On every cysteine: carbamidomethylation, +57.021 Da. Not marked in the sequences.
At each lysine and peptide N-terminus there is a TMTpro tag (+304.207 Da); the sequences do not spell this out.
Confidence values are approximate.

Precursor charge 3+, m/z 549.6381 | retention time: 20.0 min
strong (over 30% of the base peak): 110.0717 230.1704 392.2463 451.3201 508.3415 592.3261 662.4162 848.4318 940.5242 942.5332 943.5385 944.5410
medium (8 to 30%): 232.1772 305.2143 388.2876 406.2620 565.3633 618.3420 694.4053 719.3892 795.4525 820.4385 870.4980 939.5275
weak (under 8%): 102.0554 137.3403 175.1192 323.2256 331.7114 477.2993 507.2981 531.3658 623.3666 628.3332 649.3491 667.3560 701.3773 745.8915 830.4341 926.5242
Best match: SPETEHPNK (firm, 99%)
PTMs: only the fixed ones | Monoisotopic mass: 1645.8921 Da | Error: +0.2 ppm | Bond coverage: 7 of 8 | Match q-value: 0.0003 | Order not fixed by the main ion series: P2-E3
Annotation: [(110.07, "imm H"), (662.42, "y(3)"), (451.32, "y(1)"), (392.25, "b(1)"), (848.43, "b(5)"), (305.21, "cleaved tag"), (565.36, "y(2)"), (618.34, "b(3)"), (719.39, "b(4)"), (820.44, "a(5)"), (331.71, "y(3)(2+)"), (102.06, "imm E"), (701.38, "b(4)-H2O"), (628.33, "y(8)(2+)")]

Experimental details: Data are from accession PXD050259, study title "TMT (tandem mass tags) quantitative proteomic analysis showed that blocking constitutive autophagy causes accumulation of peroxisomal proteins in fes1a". Sample species: Arabidopsis thaliana. Experimental condition: material: seedlings; medium: MS solid medium. The peptides result from digestion with trypsin. Instrument and fragmentation method: Q Exactive HF, HCD.